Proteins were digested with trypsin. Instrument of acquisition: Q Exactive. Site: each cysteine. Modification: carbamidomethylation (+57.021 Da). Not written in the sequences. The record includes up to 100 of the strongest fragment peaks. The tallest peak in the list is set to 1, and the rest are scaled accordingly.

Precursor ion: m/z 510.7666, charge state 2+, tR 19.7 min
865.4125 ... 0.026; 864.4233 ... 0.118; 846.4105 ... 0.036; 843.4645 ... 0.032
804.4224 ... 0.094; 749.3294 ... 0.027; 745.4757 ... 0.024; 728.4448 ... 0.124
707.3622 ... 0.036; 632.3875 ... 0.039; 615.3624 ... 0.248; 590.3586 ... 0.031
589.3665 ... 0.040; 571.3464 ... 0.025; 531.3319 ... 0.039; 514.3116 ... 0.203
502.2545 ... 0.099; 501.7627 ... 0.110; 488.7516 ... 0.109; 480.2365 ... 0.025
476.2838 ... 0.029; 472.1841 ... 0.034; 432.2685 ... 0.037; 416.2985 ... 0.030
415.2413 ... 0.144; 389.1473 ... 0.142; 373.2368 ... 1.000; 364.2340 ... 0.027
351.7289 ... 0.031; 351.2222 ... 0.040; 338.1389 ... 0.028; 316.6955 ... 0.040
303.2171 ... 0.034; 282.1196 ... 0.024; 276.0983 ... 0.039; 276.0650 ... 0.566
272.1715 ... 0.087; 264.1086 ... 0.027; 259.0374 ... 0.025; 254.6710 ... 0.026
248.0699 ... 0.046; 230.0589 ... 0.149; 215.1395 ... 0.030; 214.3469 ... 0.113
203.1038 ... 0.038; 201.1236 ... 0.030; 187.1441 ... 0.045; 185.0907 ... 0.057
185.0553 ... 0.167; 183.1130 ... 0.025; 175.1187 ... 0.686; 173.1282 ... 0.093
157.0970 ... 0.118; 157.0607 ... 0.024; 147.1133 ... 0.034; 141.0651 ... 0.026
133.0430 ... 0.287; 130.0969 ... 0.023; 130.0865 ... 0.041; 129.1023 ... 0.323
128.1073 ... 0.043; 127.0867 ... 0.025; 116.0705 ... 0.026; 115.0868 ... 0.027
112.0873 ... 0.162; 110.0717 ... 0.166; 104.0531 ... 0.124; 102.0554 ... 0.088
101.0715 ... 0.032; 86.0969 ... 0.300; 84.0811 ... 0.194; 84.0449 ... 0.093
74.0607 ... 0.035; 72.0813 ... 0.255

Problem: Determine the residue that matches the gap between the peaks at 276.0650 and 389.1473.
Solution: Observed difference: 113.0823. Matching residue: leucine or isoleucine (L/I). Residue mass: 113.0841.

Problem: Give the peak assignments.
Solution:
  72.0813 imm. V
  74.0607 imm. T
  86.0969 imm. L/I
  112.0873 imm. R-NH3
  133.0430 a1
  173.1282 internal TV-CO
  175.1187 y1
  183.1130 internal TV-H2O
  187.1441 internal LT-CO
  201.1236 internal TV
  215.1395 internal LT
  248.0699 a2
  276.0650 b2
  316.6955 y5 2+
  364.2340 y6-H2O 2+
  373.2368 y6 2+
  389.1473 b3
  415.2413 y3-NH3
  432.2685 y3
  472.1841 b4-H2O
  501.7627 precursor-H2O 2+
  502.2545 precursor-NH3 2+
  514.3116 y4-NH3
  531.3319 y4
  615.3624 y5-NH3
  632.3875 y5
  728.4448 y6-NH3
  745.4757 y6
  843.4645 y7-NH3
  846.4105 b7

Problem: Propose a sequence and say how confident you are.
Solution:
  CDLTVTRR (0.99)

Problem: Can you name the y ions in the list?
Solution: y1, y3, y4, y5 and y6.

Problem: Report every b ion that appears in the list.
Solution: b2, b3 and b7.

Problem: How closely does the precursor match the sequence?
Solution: Error in ppm: +0.4 (calculated m/z 510.7664).

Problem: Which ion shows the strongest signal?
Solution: m/z: 373.2368 | Ion: y6 2+ | Description: the last 6 residues (LTVTRR), charge 2+